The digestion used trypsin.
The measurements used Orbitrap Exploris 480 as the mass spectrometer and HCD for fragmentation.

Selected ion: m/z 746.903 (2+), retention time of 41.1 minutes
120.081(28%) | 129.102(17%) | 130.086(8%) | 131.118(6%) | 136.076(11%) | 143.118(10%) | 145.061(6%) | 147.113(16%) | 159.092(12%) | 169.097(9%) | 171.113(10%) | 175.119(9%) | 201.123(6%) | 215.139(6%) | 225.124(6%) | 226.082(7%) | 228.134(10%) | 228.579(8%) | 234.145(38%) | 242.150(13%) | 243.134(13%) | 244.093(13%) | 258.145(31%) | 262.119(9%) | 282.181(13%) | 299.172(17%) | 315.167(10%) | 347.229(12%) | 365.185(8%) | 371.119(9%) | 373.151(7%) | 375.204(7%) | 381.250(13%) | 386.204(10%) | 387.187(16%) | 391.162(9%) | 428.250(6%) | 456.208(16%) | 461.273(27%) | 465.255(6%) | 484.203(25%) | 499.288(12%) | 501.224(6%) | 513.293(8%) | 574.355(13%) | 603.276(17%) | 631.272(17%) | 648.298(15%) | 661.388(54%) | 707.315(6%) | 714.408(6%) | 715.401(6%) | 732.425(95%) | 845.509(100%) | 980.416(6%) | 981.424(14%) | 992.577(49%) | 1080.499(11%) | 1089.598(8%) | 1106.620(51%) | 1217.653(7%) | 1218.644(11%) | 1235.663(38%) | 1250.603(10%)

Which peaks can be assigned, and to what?
y8	845.509
y7	732.425
y6	661.388
y10	1106.620
y9	992.577
y11	1235.663
y2	234.145
b3	258.145
imm. F	120.081
y4	461.273
b5-NH3	484.203
y1-H2O	129.102
b6-NH3	631.272
y1	147.113
b4	387.187
b6	648.298
internal IE	243.134
y5	574.355
internal EN	244.093
y3	347.229
y11-NH3	1218.644
internal SLN	315.167
internal ASLN	386.204
internal LN	228.134
internal GI	171.113
internal GI-CO	143.118
internal NF	262.119
internal ENF	391.162
y1-NH3	130.086
y10-NH3	1089.598
internal NFL	375.204
y11-H2O	1217.653
internal EN-H2O	226.082
internal ENF-H2O	373.151
y7-NH3	715.401
y7-H2O	714.408
internal IE-CO	215.139
b2	145.061
internal SLNI	428.250
internal IE-H2O	225.124
internal SL	201.123

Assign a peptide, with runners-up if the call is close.
1) SGIENFLASLNISK, firm, 99%

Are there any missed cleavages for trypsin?
Missed cleavages: none.